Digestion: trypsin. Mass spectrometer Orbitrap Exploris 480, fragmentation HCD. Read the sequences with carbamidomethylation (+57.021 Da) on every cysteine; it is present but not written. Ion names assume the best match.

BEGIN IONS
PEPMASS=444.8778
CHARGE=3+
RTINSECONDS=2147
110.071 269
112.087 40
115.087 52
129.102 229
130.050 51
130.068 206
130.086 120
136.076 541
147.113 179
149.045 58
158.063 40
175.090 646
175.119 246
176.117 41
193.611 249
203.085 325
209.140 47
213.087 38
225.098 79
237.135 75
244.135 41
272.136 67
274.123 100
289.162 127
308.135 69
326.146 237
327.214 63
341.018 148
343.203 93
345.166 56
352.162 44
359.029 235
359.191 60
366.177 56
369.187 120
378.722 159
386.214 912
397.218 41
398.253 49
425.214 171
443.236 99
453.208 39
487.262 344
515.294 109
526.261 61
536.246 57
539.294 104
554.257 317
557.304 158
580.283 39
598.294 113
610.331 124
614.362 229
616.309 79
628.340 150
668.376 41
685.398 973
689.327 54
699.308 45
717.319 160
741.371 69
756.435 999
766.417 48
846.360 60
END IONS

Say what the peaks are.
y3 (386.21), immonium Y (136.08), y4 (487.26), b5 (554.26), immonium H (110.07), y3²⁺ (193.61), y1 (175.12), b3 (326.15), b4 (425.21), b6 (717.32), y2 (289.16), y3-NH3 (369.19), y5-H2O (598.29), y5 (616.31), b3-H2O (308.14), y2-NH3 (272.14), a5 (526.26), b7 (846.36), b5-H2O (536.25), int. HVE (366.18), a6 (689.33), b6-H2O (699.31), a4 (397.22), y4²⁺ (244.14), immonium R-NH3 (112.09), int. SHVE (453.21)

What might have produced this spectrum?
TSHVEYETPNR (0.99)

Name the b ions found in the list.
b3, b4, b5, b6 and b7.

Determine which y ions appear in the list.
y1, y2, y3, y4 and y5.